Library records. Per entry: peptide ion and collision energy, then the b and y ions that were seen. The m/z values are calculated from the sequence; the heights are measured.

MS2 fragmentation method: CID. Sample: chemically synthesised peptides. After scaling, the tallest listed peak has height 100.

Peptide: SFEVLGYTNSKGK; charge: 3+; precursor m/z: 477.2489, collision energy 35
235.108	17	b2
364.150	5	b3
399.211	3	y7²⁺
419.261	1	y4
427.722	16	y8²⁺
463.219	5	b4
484.264	6	y9²⁺
533.798	29	y10²⁺
576.303	4	b5
598.320	100	y11²⁺
634.352	2	y6
642.317	2	b12²⁺
671.854	4	y12²⁺
854.437	1	y8

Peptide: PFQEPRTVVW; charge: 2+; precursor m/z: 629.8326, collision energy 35
205.097	57	y1
245.128	5	b2
304.166	5	y2
373.187	7	b3
428.719	2	b7²⁺
443.743	2	y7²⁺
478.253	16	b8²⁺
502.230	9	b4
504.282	4	y4
507.772	12	y8²⁺
527.788	61	b9²⁺
581.306	2	y9²⁺
599.282	4	b5
757.436	18	y6
856.431	1	b7
886.478	8	y7
955.500	10	b8
1014.537	10	y8
1054.568	100	b9

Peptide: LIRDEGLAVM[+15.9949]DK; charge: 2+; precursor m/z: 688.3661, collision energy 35
262.140	20	y2
409.175	30	y3
498.303	30	b4
508.244	20	y4
579.281	20	y5
627.346	30	b5
749.386	20	y7
797.452	40	b7
868.489	60	b8
878.429	20	y8
967.557	100	b9
1114.593	30	b10
1229.620	30	b11

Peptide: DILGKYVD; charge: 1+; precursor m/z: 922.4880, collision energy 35
342.202	5	b3
399.224	10	b4
524.271	5	y4
527.319	19	b5
581.293	14	y5
690.382	69	b6
694.377	13	y6
789.451	100	b7
807.461	16	y7

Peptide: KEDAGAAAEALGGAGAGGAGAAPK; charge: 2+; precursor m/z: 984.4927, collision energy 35
315.203	5	y3
373.172	6	b3
386.240	4	y4
443.261	7	y5
444.209	5	b4
471.244	2	y13²⁺
501.230	2	b5
514.298	3	y6
571.320	6	y7
572.267	10	b6
606.796	1	b14²⁺
627.826	3	y16²⁺
628.341	16	y8
643.305	14	b7
670.826	2	b16²⁺
698.863	5	y18²⁺
699.378	8	y9
714.342	17	b8
727.847	2	b18²⁺
734.381	3	y19²⁺
756.400	34	y10
762.892	2	y20²⁺
763.366	6	b19²⁺
791.876	1	b20²⁺
798.410	2	y21²⁺
827.437	17	y11
843.384	27	b9
855.924	1	y22²⁺
862.914	3	b22²⁺
884.458	34	y12
911.440	4	b23²⁺
914.421	27	b10
920.445	16	y23²⁺
941.480	100	y13
1027.505	44	b11
1054.564	41	y14
1084.527	17	b12
1125.601	57	y15
1141.548	10	b13
1212.585	24	b14
1254.644	34	y16
1269.607	7	b15
1325.681	38	y17
1340.644	13	b16
1396.718	27	y18
1397.666	18	b17
1454.687	4	b18
1467.755	7	y19
1524.776	12	y20
1525.724	12	b19
1582.746	2	b20
1595.814	22	y21
1653.783	10	b21
1710.841	5	y22
1724.820	40	b22
1839.883	2	y23

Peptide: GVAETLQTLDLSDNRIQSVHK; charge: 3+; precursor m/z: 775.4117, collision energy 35
228.134	1	b3
284.172	2	y2
357.177	3	b4
383.240	1	y3
458.225	5	b5
470.272	2	y4
491.283	7	y8²⁺
548.797	5	y9²⁺
571.309	9	b6
592.313	10	y10²⁺
598.331	1	y5
648.855	16	y11²⁺
699.367	12	b7
706.368	24	y12²⁺
711.415	18	y6
762.910	34	y13²⁺
800.415	3	b8
807.410	1	b15²⁺
813.434	54	y14²⁺
863.952	1	b16²⁺
867.516	2	y7
877.463	79	y15²⁺
913.499	4	b9
927.981	2	b17²⁺
934.005	62	y16²⁺
981.559	2	y8
984.529	100	y17²⁺
1021.032	2	b19²⁺
1028.526	4	b10
1049.050	55	y18²⁺
1084.569	99	y19²⁺
1089.561	5	b20²⁺
1096.586	1	y9
1141.610	2	b11
1228.642	1	b12
1343.669	1	b13

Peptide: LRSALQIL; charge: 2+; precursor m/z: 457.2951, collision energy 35
132.102	1	y1
245.186	15	y2
270.192	3	b2
335.206	8	b6²⁺
373.245	5	y3
391.748	100	b7²⁺
400.753	2	y7²⁺
428.262	2	b4
541.346	7	b5
644.398	3	y6
669.404	37	b6
782.488	20	b7

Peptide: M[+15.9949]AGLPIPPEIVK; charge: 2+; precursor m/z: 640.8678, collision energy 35
219.080	11	b2
276.101	15	b3
389.185	32	b4
446.779	2	y8²⁺
599.322	15	b6
682.413	21	y6
892.550	100	y8
1005.634	2	y9
1062.656	3	y10
1134.623	1	b11

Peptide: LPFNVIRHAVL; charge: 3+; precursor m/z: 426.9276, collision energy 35
132.102	5	y1
211.144	4	b2
231.170	2	y2
420.758	2	b7²⁺
461.285	2	y8²⁺
489.288	7	b8²⁺
524.806	35	b9²⁺
534.819	63	y9²⁺
571.324	1	b5
574.340	61	b10²⁺
583.346	100	y10²⁺
595.367	1	y5
708.452	1	y6

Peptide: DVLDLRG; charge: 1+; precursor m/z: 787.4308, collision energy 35
328.187	4	b3
345.224	100	y3
443.214	7	b4
460.251	3	y4
556.298	5	b5
573.336	2	y5
672.404	73	y6
712.399	13	b6

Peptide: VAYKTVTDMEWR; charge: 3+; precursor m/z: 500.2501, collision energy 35
171.113	6	b2
175.119	2	y1
311.144	2	y4²⁺
334.176	3	b3
361.198	8	y2
368.658	6	y5²⁺
382.221	3	b7²⁺
419.182	6	y6²⁺
439.735	4	b8²⁺
462.271	3	b4
468.716	2	y7²⁺
490.241	17	y3
569.776	2	b10²⁺
583.287	4	y9²⁺
621.281	7	y4
662.387	4	b6
664.819	100	y10²⁺
700.337	28	y11²⁺
736.308	6	y5
763.435	3	b7
837.356	1	y6
878.462	5	b8

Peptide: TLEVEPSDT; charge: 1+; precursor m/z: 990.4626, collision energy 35
344.182	3	b3
419.177	100	y4
443.250	4	b4
548.220	22	y5
572.293	48	b5
647.288	13	y6
669.345	4	b6
756.377	7	b7
776.331	14	y7
871.404	61	b8

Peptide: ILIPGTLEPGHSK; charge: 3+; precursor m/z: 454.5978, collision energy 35
227.175	21	b2
263.143	4	y5²⁺
340.259	8	b3
511.767	73	y10²⁺
525.278	9	y5
568.309	100	y11²⁺
595.381	2	b6
624.851	11	y12²⁺
654.321	2	y6
708.465	1	b7